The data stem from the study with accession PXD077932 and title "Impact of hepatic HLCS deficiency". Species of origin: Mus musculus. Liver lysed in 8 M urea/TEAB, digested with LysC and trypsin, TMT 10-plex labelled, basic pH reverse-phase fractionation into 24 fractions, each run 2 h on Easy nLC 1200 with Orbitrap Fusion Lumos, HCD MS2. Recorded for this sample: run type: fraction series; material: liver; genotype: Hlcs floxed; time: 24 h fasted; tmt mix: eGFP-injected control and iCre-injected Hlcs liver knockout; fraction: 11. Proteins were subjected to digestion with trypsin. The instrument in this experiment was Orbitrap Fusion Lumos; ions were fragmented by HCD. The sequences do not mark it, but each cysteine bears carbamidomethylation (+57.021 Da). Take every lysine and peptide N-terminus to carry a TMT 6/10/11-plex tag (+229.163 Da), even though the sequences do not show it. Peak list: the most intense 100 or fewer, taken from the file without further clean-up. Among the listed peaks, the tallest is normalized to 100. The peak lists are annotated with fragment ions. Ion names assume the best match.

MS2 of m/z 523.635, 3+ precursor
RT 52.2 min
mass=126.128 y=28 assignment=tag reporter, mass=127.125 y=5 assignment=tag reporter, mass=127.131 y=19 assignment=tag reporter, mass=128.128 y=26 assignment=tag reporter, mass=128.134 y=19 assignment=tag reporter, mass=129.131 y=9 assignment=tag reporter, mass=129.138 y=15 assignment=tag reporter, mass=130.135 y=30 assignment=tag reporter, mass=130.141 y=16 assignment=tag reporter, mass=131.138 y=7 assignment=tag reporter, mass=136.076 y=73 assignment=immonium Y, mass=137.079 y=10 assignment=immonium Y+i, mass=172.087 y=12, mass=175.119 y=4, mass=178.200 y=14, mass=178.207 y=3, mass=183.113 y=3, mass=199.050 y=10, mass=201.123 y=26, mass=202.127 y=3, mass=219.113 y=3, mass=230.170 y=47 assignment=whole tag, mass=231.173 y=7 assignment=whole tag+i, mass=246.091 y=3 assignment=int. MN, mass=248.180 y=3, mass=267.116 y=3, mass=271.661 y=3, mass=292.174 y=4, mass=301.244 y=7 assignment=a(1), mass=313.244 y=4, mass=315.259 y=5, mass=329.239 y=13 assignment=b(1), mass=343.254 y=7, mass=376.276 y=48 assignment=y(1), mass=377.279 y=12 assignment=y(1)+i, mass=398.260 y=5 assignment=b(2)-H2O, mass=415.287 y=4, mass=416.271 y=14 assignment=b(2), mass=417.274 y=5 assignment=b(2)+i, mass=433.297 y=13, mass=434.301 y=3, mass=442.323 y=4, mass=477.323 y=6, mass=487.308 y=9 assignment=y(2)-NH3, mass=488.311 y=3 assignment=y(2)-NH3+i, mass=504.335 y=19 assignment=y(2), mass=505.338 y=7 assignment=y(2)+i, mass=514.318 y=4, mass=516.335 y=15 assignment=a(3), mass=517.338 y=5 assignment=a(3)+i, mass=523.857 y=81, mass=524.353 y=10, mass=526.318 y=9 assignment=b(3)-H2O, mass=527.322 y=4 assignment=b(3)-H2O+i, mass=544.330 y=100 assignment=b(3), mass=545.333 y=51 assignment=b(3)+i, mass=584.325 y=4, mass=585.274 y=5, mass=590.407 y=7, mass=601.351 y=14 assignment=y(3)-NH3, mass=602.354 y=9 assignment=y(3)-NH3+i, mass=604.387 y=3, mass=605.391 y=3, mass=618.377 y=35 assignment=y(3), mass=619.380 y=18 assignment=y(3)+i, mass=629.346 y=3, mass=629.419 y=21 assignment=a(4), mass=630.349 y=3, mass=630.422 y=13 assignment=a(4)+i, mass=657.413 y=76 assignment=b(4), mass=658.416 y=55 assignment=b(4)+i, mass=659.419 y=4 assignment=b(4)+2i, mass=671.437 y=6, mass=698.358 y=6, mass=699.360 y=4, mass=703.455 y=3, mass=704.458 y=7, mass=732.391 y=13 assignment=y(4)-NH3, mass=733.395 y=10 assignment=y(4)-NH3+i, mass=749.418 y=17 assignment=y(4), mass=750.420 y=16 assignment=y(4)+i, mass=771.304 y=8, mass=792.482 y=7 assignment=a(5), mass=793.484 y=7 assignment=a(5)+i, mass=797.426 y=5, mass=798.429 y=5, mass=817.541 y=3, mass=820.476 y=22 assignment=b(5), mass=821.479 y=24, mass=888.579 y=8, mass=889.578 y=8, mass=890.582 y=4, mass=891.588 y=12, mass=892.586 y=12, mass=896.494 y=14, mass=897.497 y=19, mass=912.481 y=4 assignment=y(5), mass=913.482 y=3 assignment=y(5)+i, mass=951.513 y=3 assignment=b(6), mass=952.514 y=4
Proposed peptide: VSQLYMNQK, 0.99
Molecular formula: C64[13C]8H119N15[15N]2O19S
Explained intensity: 70%
Cleavages seen: 8 of 8
Protein match: Glycogen phosphorylase, liver form (Pygl, Q9ET01)
Protein's organism: Mus musculus
Neutral mass: 1567.883 Da
Order not shown by the fragments: none